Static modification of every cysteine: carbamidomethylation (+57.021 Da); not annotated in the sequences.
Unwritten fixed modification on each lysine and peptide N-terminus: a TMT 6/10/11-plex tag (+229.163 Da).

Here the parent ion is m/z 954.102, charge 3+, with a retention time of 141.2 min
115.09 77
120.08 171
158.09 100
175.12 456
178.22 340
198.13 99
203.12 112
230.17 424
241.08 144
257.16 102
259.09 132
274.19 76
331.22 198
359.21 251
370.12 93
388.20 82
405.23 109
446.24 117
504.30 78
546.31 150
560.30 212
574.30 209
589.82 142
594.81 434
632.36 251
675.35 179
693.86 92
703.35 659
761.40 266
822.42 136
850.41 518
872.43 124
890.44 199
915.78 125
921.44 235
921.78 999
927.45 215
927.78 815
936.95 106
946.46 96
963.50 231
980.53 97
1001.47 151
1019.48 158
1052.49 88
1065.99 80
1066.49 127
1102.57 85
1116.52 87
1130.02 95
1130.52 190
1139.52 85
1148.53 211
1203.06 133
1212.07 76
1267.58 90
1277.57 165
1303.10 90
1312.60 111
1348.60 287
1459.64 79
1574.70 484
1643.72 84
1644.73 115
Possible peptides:
1) ESQEFLRS[+79.9663]PEAEEEEEQVMVR - confident
Chemical formula: C114[13C]4H188N30[15N]O47PS | Theoretical neutral mass: 2859.2837 Da | Backbone bonds with an ion: 19 of 20 | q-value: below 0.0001 | From protein: Nestin (Nes, Q6P5H2) | Protein's organism: Mus musculus | Measured neutral mass: 2859.284 Da | Order not fixed by the main ion series: P9-E10
Labelled peaks: 703.35 (b(4)) | 850.41 (b(5)) | 1574.70 (y(13)) | 175.12 (y(1)) | 594.81 (b(8)-H3PO4²⁺) | 230.17 (intact tag) | 1348.60 (y(11)) | 761.40 (y(6)) | 632.36 (y(5)) | 359.21 (b(1)) | 921.44 (parent-H3PO4³⁺) | 963.50 (b(6)) | 560.30 (b(7)²⁺) | 1148.53 (y(9)) | 574.30 (b(3)) | 890.44 (y(7)) | 331.22 (a(1)) | 1130.52 (y(9)-H2O) | 675.35 (a(4)) | 120.08 (imm F) | 1277.57 (y(10)) | 1019.48 (y(8)) | 1001.47 (y(8)-H2O) | 546.31 (a(3)) | 241.08 (int EE-H2O) | 822.42 (a(5)) | 259.09 (int EE) | 1066.49 (b(16)-H3PO4²⁺ 13C) | 872.43 (y(7)-H2O) | 446.24 (b(2)) | 1644.73 (y(14)-H3PO4 13C) | 405.23 (y(3)) | 936.95 (b(14)-H3PO4²⁺) | 257.16 (y(2)-NH3) | 158.09 (y(1)-NH3) | 1130.02 (b(17)-H3PO4²⁺) | 1102.57 (b(7)-NH3) | 1643.72 (y(14)-H3PO4) | 388.20 (y(3)-NH3) | 1065.99 (b(16)-H3PO4²⁺) | 1459.64 (y(12)-H2O) | 504.30 (y(4)) | 274.19 (y(2))

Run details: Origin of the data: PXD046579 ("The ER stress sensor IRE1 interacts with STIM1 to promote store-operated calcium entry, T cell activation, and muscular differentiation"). Taxon: Mus musculus. Phosphoproteomic comparison of IRE1 knockout mouse embryonic fibroblasts with knockout cells re-expressing HA-tagged IRE1, grown in 25 mM glucose medium. Biological replicates of both genotypes were TMT-labelled, pooled and analysed in a single multiplexed run after phosphopeptide enrichment. Experimental condition: strain: mouse embryonic fibroblasts; material: cells; medium: 25 mM glucose medium; extract: Fe-NTA phosphopeptide enrichment; mixed genotypes: IRE1 knockout and IRE1 knockout with IRE1-HA re-expression. Proteolysis was carried out with trypsin. Data were collected with HCD fragmentation on Orbitrap Fusion Lumos.